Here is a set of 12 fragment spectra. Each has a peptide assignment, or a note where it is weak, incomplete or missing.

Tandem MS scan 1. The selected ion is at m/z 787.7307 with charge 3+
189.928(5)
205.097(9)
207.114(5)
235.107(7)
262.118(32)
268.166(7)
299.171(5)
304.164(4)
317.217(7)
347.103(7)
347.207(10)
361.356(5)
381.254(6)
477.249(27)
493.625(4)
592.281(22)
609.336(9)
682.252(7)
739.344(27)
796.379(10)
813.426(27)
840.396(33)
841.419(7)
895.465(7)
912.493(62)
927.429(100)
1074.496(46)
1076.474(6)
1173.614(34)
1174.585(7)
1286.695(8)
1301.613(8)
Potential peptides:
#1 APVLGGNFGVFGGLFSTFDC[Carbamidomethyl]AVK via the M+1 peak, 0.99
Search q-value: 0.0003
Peak identities: [(927.43, "y8"), (912.49, "b10"), (1074.50, "y9"), (1173.61, "b13"), (840.40, "y7"), (262.12, "int NF"), (813.43, "b9"), (739.34, "y6"), (477.25, "y4"), (592.28, "y5"), (609.34, "b7"), (205.10, "int FG"), (1286.70, "b14"), (1301.61, "y12"), (895.47, "b10-NH3"), (235.11, "int FS"), (347.10, "int DC[Carbamidomethyl]A"), (317.22, "y3"), (268.17, "b3"), (381.25, "b4"), (207.11, "int FS-CO"), (304.16, "int FGV")]

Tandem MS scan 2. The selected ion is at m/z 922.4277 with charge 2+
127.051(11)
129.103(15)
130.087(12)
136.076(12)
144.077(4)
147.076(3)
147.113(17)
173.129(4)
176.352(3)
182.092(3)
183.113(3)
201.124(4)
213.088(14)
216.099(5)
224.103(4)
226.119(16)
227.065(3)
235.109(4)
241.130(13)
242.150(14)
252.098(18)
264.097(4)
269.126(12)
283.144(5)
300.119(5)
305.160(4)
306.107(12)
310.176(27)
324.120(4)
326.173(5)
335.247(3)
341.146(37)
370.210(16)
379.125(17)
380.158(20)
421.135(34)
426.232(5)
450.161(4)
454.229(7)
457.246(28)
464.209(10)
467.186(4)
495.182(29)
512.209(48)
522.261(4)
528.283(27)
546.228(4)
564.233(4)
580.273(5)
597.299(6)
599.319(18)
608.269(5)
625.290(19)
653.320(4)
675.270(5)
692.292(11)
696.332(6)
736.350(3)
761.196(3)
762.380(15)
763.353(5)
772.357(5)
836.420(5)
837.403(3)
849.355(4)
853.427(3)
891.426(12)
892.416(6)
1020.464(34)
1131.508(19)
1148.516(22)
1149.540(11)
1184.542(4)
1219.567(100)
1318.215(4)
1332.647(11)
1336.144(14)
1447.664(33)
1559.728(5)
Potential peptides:
#1 [Carbamidomethyl]-NPQDIAQEEYAAFYK, 0.45
Peak identities: [(1219.57, "y10"), (512.21, "b4"), (341.15, "int PQD"), (1020.46, "y8"), (1447.66, "y12"), (495.18, "b4-NH3"), (457.25, "y3"), (528.28, "y4"), (310.18, "y2"), (1148.52, "y9"), (380.16, "b3-NH3"), (1131.51, "y9-NH3"), (625.29, "b5"), (252.10, "b2-NH3"), (599.32, "y5"), (147.11, "y1"), (226.12, "int PQ"), (762.38, "y6"), (129.10, "y1-H2O"), (241.13, "a2"), (136.08, "immonium Y"), (130.09, "y1-NH3"), (891.43, "y7"), (269.13, "b2"), (1332.65, "y11"), (454.23, "int PQDI"), (696.33, "b6"), (597.30, "a5"), (608.27, "b5-NH3"), (144.08, "a1"), (235.11, "int YA")]

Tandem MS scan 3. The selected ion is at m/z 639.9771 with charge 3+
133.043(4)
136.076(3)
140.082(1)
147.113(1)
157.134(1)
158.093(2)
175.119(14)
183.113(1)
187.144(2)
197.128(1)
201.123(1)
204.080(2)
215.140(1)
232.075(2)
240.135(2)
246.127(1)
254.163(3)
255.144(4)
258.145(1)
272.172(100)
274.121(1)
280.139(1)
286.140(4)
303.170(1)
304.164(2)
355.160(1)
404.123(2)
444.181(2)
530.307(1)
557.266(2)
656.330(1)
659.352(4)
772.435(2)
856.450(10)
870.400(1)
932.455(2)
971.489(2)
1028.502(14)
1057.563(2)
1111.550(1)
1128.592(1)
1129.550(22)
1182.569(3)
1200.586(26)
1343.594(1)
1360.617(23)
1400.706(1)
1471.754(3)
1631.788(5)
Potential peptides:
#1 GDIC[Carbamidomethyl]ATGDSLVIGDRDPR via the M+1 peak, 0.80
Peak identities: [(272.17, "y2"), (175.12, "y1"), (1631.79, "y15"), (286.14, "b3"), (255.14, "y2-NH3"), (133.04, "immonium C(cam)"), (1471.75, "y14"), (254.16, "y2-H2O"), (204.08, "int C[Carbamidomethyl]A-CO"), (444.18, "int GDRD"), (232.08, "int C[Carbamidomethyl]A"), (158.09, "y1-NH3"), (274.12, "int IC[Carbamidomethyl]"), (183.11, "int SL-H2O"), (201.12, "int SL"), (1400.71, "y13"), (258.15, "a3"), (246.13, "int IC[Carbamidomethyl]-CO")]

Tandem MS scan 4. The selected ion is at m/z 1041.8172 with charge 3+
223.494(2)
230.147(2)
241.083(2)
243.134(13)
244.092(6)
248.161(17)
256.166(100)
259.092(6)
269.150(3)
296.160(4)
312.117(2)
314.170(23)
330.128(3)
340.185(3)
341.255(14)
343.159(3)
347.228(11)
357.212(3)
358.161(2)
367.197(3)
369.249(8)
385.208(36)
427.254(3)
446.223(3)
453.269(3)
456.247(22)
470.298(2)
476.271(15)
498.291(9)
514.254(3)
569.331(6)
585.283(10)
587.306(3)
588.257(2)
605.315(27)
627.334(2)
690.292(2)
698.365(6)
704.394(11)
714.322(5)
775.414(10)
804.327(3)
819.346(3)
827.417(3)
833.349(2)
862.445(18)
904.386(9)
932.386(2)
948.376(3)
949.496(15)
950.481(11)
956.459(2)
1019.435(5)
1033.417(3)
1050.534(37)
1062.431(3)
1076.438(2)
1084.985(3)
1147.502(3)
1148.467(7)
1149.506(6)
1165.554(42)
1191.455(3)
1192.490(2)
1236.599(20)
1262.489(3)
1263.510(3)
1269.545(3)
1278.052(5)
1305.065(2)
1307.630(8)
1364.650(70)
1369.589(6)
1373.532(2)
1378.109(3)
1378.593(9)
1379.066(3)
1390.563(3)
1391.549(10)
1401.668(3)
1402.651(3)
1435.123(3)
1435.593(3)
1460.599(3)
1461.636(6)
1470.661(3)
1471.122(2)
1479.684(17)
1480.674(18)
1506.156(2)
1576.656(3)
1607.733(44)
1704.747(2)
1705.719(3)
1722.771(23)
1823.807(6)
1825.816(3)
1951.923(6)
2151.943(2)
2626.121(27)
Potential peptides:
#1 IAALEAEEETDKTNGAN[Deamidated]GAADTSSAVEEVTK via the M+1 peak, 0.90
Peak identities: [(256.17, "b3"), (1364.65, "y14"), (1607.73, "y17"), (1165.55, "y11"), (1050.53, "y10"), (385.21, "int AALE"), (605.32, "y5"), (314.17, "int ALE"), (1236.60, "y12"), (1480.67, "y15 isotope"), (862.45, "y8"), (1479.68, "y15"), (248.16, "y2"), (476.27, "y4"), (949.50, "y9"), (341.26, "a4"), (243.13, "int LE"), (704.39, "y6"), (347.23, "y3"), (775.41, "y7"), (498.29, "b5"), (1307.63, "y13"), (369.25, "b4"), (698.37, "b7"), (569.33, "b6"), (259.09, "int EE"), (244.09, "int GAN[Deamidated]"), (296.16, "int ALE-H2O"), (330.13, "int EAE"), (446.22, "int TDKT"), (1401.67, "b13"), (827.42, "b8"), (587.31, "y5-H2O"), (358.16, "int VEE"), (470.30, "a5"), (1704.75, "y18-NH3"), (312.12, "int EAE-H2O"), (241.08, "int EE-H2O"), (230.15, "y2-H2O"), (956.46, "b9")]

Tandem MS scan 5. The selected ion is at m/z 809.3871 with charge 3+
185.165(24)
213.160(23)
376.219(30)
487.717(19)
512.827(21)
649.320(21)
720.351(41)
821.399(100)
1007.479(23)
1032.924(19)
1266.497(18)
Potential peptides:
#1 VLFDQESEEIDLWTASADGTAK via the M+1 peak, 0.90
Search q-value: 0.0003
Peak identities: [(821.40, "y9"), (720.35, "y8"), (376.22, "y4"), (185.17, "a2"), (1007.48, "y10"), (213.16, "b2"), (649.32, "y7")]

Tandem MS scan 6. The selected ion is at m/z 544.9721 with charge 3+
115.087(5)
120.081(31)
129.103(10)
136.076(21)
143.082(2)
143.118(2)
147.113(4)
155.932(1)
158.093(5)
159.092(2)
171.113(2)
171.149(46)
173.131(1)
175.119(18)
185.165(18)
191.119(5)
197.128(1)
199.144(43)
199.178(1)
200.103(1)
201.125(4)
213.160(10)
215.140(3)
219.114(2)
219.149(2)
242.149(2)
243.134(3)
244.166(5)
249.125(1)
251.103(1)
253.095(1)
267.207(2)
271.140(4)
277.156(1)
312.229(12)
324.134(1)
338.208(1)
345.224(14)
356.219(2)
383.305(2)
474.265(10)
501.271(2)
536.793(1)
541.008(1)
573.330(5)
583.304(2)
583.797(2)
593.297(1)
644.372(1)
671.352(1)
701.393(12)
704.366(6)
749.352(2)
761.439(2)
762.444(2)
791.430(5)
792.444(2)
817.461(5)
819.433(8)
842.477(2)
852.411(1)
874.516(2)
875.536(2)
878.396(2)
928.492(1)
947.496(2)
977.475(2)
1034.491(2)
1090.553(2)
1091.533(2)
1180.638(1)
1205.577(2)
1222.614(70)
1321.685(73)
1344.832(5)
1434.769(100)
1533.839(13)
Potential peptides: unidentified

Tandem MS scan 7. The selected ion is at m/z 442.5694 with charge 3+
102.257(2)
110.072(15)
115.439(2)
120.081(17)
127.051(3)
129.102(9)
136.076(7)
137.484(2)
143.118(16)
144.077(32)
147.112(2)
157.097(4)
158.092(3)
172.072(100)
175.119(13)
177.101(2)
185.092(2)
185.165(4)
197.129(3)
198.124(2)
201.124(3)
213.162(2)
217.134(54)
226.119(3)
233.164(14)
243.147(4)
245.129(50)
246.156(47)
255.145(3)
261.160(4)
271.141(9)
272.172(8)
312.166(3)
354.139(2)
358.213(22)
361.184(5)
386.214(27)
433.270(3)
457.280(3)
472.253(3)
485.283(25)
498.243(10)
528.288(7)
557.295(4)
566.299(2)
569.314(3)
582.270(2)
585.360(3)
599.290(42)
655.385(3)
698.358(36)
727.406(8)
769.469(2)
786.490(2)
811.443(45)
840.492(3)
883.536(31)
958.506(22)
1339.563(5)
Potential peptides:
#1 [Carbamidomethyl]-GGVPFLVTHDAR, 0.70
Peak identities: [(172.07, "b2"), (217.13, "int PF-CO"), (245.13, "int PF"), (246.16, "y2"), (811.44, "y7"), (599.29, "y5"), (698.36, "y6"), (144.08, "a2"), (958.51, "y8"), (358.21, "int PFL"), (120.08, "immonium F"), (110.07, "immonium H"), (233.16, "int FL-CO"), (175.12, "y1"), (498.24, "y4"), (129.10, "int GV-CO"), (271.14, "b3"), (528.29, "y9^2"), (361.18, "y3"), (157.10, "int GV"), (185.17, "int LV-CO"), (243.15, "a3"), (261.16, "int FL"), (197.13, "int VP"), (201.12, "int VT"), (158.09, "y1-NH3"), (457.28, "int VPFL"), (354.14, "int THD"), (582.27, "y5-NH3"), (213.16, "int LV")]

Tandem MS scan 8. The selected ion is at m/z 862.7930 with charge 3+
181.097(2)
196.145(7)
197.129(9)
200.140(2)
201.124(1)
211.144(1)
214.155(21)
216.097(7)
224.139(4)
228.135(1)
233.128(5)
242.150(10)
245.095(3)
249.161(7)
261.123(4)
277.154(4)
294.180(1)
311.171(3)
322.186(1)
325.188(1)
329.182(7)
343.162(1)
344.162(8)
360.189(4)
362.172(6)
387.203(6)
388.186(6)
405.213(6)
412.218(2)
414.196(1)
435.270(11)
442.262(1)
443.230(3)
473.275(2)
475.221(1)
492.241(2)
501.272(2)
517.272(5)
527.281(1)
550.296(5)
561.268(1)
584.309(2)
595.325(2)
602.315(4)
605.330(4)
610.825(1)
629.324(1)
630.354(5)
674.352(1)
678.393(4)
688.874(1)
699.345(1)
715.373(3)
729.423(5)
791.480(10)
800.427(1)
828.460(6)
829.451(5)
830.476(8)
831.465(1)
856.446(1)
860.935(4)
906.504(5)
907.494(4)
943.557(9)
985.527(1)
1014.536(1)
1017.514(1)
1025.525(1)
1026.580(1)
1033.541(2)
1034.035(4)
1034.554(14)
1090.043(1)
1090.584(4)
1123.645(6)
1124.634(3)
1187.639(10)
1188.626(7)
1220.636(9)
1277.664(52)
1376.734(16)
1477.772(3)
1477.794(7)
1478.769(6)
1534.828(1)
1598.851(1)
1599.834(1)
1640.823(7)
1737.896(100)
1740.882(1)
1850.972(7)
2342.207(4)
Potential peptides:
#1 QIYITNLPYTVGWQDLKDLFR via the M+3 peak, 0.99
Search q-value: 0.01
Peak identities: [(1737.90, "y14"), (1277.66, "y10"), (214.16, "a2"), (1376.73, "y11"), (1034.55, "y8"), (435.27, "y3"), (242.15, "b2"), (791.48, "y6"), (1220.64, "y9"), (344.16, "int PYT-H2O"), (1850.97, "y15"), (249.16, "int IY-CO"), (216.10, "int TN"), (329.18, "int ITN"), (1640.82, "y13"), (828.46, "b7-H2O"), (362.17, "int PYT"), (405.21, "b3"), (388.19, "b3-NH3"), (1478.77, "y12 isotope"), (387.20, "b3-H2O"), (906.50, "y7"), (829.45, "b7-NH3"), (550.30, "y4"), (233.13, "int PY-CO"), (2342.21, "y19"), (678.39, "y5"), (277.15, "int IY"), (602.32, "b5-NH3"), (1034.04, "y17^2 isotope"), (224.14, "b2-H2O"), (261.12, "int PY"), (860.94, "y14-NH3^2"), (715.37, "b6-H2O"), (1477.77, "y12"), (311.17, "int ITN-H2O"), (501.27, "b4-NH3"), (492.24, "int YITN"), (1033.54, "y17^2"), (200.14, "int NL-CO"), (228.14, "int NL"), (688.87, "y11^2"), (211.14, "int LP"), (610.83, "y9^2"), (201.12, "int TV"), (322.19, "y2"), (325.19, "int NLP")]

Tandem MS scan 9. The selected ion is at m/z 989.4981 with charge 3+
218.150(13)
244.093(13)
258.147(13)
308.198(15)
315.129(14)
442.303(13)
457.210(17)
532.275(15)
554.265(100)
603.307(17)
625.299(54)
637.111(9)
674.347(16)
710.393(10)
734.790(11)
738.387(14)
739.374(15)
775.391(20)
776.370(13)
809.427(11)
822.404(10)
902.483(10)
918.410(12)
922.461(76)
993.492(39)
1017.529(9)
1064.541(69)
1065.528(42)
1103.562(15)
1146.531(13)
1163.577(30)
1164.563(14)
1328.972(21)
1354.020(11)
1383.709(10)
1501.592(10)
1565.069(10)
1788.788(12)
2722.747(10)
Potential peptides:
#1 SLGLESYDALNPPLMDAIAAFTAANEAKA via the M+2 peak, 0.85
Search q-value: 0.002
Peak identities: [(554.27, "int PPLMD"), (922.46, "y9"), (1064.54, "y11"), (625.30, "int PPLMDA"), (993.49, "y10"), (1163.58, "b11"), (775.39, "y8"), (603.31, "y6"), (457.21, "int PLMD"), (674.35, "y7"), (308.20, "int PPL"), (532.28, "y5"), (315.13, "int ANE"), (218.15, "y2"), (1146.53, "b11-NH3"), (258.15, "b3"), (244.09, "int NE"), (918.41, "b9-H2O")]

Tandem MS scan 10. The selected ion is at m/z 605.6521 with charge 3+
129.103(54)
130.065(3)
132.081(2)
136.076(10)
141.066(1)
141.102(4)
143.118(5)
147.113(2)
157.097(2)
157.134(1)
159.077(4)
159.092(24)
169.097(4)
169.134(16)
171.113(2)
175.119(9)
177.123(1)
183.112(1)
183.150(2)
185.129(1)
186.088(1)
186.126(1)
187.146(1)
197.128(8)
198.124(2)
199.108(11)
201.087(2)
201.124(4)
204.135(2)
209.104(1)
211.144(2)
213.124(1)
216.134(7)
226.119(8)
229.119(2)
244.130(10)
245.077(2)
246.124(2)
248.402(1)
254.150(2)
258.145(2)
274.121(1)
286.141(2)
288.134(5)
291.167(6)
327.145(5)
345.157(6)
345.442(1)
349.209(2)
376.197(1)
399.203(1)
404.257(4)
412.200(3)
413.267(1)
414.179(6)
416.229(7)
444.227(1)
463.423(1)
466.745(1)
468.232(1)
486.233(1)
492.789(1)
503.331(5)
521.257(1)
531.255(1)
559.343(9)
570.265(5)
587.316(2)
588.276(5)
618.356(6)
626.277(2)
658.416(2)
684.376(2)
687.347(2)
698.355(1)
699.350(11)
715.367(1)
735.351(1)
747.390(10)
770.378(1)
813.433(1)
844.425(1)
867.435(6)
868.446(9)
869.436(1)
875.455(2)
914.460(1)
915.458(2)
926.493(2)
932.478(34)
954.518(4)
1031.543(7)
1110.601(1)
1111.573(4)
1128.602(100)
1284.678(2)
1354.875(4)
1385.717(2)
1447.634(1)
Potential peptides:
#1 [Carbamidomethyl]-VSWTGVPVGQEDVTKR, 0.90
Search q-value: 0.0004
Peak identities: [(1128.60, "y10"), (129.10, "a1"), (932.48, "y8"), (159.09, "immonium W"), (169.13, "int VP-CO"), (244.13, "b2"), (747.39, "y6"), (175.12, "y1"), (197.13, "int VP"), (226.12, "b2-H2O"), (216.13, "a2"), (1031.54, "y9"), (345.16, "int WTG"), (618.36, "y5"), (588.28, "b5"), (503.33, "y4"), (570.27, "b5-H2O"), (288.13, "int WT"), (327.15, "int WTG-H2O"), (201.12, "int VT"), (159.08, "int TG"), (1111.57, "y10-NH3"), (404.26, "y3"), (412.20, "b3-H2O"), (915.46, "y8-NH3"), (684.38, "y13-H2O^2"), (1284.68, "y12"), (875.46, "y7"), (687.35, "b6"), (254.15, "int GVP"), (157.10, "b1"), (245.08, "int ED"), (258.15, "int TGV"), (1385.72, "y13"), (626.28, "int PVGQED"), (141.07, "int TG-H2O"), (1110.60, "y10-H2O"), (444.23, "int WTGV"), (914.46, "y8-H2O"), (183.11, "int VT-H2O"), (466.75, "y8^2"), (531.26, "b4"), (186.09, "int GQ")]

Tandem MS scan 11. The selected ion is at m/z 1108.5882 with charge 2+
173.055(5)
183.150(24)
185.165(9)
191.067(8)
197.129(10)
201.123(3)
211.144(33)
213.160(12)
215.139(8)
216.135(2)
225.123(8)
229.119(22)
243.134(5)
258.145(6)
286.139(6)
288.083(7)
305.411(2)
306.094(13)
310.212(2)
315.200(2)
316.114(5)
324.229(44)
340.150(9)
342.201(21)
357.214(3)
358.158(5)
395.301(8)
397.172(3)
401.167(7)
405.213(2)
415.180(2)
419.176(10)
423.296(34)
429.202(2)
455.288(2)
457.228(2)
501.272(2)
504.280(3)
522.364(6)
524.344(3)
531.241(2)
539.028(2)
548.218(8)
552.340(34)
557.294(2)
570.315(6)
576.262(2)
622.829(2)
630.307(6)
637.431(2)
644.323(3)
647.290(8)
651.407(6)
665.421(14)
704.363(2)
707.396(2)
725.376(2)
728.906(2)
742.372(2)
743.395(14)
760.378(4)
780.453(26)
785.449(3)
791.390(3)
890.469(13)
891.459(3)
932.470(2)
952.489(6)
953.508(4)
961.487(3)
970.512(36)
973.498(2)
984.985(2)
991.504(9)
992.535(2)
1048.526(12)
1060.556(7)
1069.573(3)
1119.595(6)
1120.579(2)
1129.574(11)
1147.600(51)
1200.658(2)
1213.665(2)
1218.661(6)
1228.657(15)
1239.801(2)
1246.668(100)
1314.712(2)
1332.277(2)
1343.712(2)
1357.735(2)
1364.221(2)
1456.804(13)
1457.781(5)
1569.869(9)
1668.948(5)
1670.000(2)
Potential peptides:
#1 SKGEELFTGVVPILVELDGDV, 0.45
#2 SKGEELFTGVVPIVLELDGDV, 0.40
The order of two neighbouring residues is in doubt.
Peak identities (top candidate): [(1147.60, "b11"), (1048.53, "b10"), (1129.57, "b11-H2O"), (1569.87, "b15"), (647.29, "y6"), (791.39, "b7"), (1069.57, "y10"), (644.32, "b6"), (785.45, "b15^2"), (531.24, "b5"), (216.14, "b2"), (992.54, "b19^2"), (1357.74, "b13"), (622.83, "b12^2")]

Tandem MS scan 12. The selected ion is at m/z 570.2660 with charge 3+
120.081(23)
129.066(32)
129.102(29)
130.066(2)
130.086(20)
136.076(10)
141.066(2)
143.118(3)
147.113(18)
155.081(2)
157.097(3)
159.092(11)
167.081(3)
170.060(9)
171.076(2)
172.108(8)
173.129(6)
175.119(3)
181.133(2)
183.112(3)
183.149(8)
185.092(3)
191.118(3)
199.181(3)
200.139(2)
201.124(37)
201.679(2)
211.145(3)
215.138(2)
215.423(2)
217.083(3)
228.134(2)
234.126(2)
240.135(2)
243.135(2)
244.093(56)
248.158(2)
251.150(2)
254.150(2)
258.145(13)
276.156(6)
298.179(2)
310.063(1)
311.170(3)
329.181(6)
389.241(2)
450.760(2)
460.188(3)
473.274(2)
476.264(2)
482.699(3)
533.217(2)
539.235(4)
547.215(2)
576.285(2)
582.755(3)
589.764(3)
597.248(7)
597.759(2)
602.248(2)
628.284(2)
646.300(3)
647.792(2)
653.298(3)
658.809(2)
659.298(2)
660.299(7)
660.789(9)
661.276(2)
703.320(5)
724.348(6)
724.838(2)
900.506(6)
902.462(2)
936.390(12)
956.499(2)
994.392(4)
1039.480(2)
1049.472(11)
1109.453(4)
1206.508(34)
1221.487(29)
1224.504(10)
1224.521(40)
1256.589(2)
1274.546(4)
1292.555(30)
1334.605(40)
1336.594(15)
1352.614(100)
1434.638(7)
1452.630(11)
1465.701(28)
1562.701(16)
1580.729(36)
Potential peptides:
#1 GADIPSEQWAQVIEK with a calcium ion in place of two protons (+37.947 Da); the site is not settled, 0.90
Peak identities: [(1352.61, "y11"), (244.09, "b3"), (1334.61, "y11-H2O"), (1580.73, "y13"), (129.07, "b2"), (129.10, "y1-H2O"), (1221.49, "b11"), (1465.70, "y12"), (130.09, "y1-NH3"), (147.11, "y1"), (1562.70, "b14"), (258.15, "y2-H2O"), (159.09, "immonium W"), (183.15, "int IP-CO"), (276.16, "y2"), (724.35, "y12-H2O^2"), (157.10, "int PS-CO"), (185.09, "int PS"), (167.08, "int PS-H2O"), (211.15, "int IP"), (389.24, "y3"), (130.07, "y2-NH3^2"), (628.28, "y10^2"), (228.13, "int QV"), (724.84, "y12-NH3^2"), (200.14, "int QV-CO"), (215.14, "int IE-CO"), (298.18, "int IPS"), (243.14, "int IE")]

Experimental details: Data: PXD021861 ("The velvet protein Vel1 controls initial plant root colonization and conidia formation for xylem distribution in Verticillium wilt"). The material is from Verticillium dahliae JR2. Protein cleavage by trypsin. Instrument for these spectra: Q Exactive HF. The peak lists were processed by MaxQuant, which moves fragments of known charge to their 1+ m/z.